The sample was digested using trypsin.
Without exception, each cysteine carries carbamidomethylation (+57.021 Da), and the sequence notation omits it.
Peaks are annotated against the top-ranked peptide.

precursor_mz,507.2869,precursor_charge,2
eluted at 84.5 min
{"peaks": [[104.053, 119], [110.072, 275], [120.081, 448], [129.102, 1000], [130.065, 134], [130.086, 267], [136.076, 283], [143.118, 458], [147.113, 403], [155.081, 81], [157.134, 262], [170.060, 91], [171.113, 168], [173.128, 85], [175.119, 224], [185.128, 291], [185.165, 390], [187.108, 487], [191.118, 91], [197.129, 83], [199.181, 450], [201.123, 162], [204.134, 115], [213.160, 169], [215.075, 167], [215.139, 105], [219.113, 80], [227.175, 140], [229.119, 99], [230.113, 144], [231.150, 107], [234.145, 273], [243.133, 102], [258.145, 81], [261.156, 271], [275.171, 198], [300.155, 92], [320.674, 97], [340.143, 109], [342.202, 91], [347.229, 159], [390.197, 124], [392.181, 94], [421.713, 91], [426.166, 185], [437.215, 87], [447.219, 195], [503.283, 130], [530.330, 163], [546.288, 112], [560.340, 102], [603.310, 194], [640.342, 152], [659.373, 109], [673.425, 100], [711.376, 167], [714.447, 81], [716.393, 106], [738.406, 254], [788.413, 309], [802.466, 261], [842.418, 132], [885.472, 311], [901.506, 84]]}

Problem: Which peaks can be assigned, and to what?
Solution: 129.102: y1-H2O, 120.081: imm(F), 147.113: y1, 885.472: y7, 136.076: imm(Y), 234.145: y2, 130.086: y1-NH3, 738.406: y6, 347.229: y3

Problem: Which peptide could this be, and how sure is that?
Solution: KFYDILSK (98%)

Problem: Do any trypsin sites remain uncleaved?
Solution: Missed cleavage count: 1; located after K1.

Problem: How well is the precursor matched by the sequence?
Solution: theoretical_mz=507.2869; error=-0.1 ppm.

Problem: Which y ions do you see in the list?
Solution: y1, y2, y3, y6 and y7.

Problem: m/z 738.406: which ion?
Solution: For m/z 738.406, the assignment is y6: the last 6 residues (YDILSK), charge 1+.